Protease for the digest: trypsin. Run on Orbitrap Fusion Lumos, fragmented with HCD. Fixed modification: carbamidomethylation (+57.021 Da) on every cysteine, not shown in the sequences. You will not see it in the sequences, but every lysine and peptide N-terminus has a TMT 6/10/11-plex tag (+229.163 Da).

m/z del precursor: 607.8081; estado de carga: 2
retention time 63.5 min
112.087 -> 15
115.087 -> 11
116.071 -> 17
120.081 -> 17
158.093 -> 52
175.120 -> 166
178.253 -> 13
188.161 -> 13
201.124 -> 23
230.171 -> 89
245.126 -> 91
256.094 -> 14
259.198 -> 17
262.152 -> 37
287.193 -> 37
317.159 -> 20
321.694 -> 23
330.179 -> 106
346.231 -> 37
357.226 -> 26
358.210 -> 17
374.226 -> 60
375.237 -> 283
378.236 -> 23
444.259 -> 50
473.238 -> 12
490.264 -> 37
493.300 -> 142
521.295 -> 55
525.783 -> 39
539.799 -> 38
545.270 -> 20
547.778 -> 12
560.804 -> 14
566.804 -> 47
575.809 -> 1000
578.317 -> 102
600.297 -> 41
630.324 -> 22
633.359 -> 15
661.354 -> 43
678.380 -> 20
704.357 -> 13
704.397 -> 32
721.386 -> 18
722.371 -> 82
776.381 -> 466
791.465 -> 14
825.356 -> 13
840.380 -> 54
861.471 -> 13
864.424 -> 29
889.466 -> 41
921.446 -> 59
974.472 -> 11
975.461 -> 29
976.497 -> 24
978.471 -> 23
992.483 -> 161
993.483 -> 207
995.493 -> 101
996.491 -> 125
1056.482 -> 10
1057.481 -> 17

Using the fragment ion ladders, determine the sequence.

At charge 2+, a precursor m/z of 607.8081 gives a neutral mass of 1213.602 Da.

Beginning at water plus a proton (19.018), read the y ions from the C-terminus:
y1 175.120: +156.102 = R
y2 262.152: +87.032 = S
y3 375.237: +113.085 = L/I
y4 490.264: +115.027 = D
MH+ - last y ion: 724.34 = a gap, left open

b ions in order from the N-terminus, measured from a proton (1.007):
b1 287.193: +286.186 = G with the terminal +229.16
b2 374.226: +87.033 = S
b3 521.295: +147.069 = F
b4 578.317: +57.022 = G
b6 840.380: +262.063 = possibly D + M(+15.99), or M + M
The last b ion falls 356.22 short of MH+ minus water, which corresponds to a gap, left open

Joining the ladders at b 578.317 and y 490.264: 147.04 = M(+15.99)

GSFGM[Oxidation]DISR matches; calculated mass 1213.596 Da. The mass differences alone cannot distinguish L from I.

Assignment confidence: 0.99
Ion assignments: 175.120 (y1) | 262.152 (y2) | 375.237 (y3) | 490.264 (y4) | 287.193 (b1) | 374.226 (b2) | 521.295 (b3) | 578.317 (b4) | 840.380 (b6) | 158.093 (y1-NH3) | 245.126 (y2-NH3) | 357.226 (y3-H2O) | 358.210 (y3-NH3) | 473.238 (y4-NH3) | 630.324 (y6-CH4SO) | 864.424 (y8-CH4SO) | 661.354 (b5-CH4SO) | 776.381 (b6-CH4SO) | 889.466 (b7-CH4SO) | 976.497 (b8-CH4SO) | 259.198 (a1) | 346.231 (a2) | 493.300 (a3) | 575.809 (parent-CH4SO(2+)) | 112.087 (R-NH3 immonium) | 120.081 (F immonium) | 230.171 (whole tag)